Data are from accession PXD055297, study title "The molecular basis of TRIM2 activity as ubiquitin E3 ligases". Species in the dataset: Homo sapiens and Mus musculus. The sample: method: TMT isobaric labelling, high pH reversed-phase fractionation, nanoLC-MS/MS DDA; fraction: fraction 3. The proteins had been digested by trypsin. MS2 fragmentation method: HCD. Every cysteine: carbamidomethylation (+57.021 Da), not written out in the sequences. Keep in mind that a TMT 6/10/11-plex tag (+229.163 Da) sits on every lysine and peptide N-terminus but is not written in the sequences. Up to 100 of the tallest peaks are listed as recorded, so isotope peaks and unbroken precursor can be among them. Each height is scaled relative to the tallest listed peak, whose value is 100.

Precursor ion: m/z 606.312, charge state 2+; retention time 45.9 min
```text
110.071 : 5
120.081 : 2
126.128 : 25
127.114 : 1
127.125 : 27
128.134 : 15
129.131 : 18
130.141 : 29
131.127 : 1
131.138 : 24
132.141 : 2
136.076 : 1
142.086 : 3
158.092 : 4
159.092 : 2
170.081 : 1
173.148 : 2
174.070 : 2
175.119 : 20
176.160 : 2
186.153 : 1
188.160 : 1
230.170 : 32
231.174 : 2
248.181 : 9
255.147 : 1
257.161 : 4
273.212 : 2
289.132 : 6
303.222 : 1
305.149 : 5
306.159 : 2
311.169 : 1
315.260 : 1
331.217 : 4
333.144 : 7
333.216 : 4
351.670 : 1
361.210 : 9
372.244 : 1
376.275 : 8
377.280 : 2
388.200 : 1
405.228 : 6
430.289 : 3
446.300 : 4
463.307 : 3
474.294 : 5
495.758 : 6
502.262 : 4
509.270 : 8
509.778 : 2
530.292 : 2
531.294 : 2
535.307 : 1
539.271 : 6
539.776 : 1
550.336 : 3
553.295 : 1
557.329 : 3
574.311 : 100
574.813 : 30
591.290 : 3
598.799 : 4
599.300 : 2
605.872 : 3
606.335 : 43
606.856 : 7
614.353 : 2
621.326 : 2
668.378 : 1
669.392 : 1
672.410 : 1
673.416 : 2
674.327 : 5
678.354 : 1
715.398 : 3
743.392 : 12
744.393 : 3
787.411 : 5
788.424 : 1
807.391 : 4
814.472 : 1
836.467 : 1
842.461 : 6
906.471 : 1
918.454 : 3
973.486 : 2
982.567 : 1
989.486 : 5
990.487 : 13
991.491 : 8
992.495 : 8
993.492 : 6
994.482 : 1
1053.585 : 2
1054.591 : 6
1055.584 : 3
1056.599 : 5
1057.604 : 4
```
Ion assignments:
574.31 parent-CH4SO²⁺
230.17 cleaved tag
574.81 parent-CH4SO²⁺+i
130.14 reporter ion
127.13 reporter ion
126.13 reporter ion
131.14 reporter ion
175.12 y1
129.13 reporter ion
128.13 reporter ion
743.39 b5-CH4SO
361.21 b1
842.46 b6-CH4SO
405.23 y3
289.13 y2-NH3
474.29 b2
787.41 y7-CH4SO
674.33 y6-CH4SO
446.30 a2
158.09 y1-NH3
333.22 a1
807.39 b5
591.29 y5
744.39 b5-CH4SO+i
557.33 b3-CH4SO
614.35 b4-CH4SO
231.17 cleaved tag+i
132.14 reporter ion+i
621.33 b3
306.16 y2
388.20 y3-NH3
678.35 b4
Best hit: MLM(+15.99)GEVMR
ID confidence: secure, 99%
Calculated monoisotopic mass: 1210.6075 Da | Explained intensity: 61% | Bond coverage: 7 of 7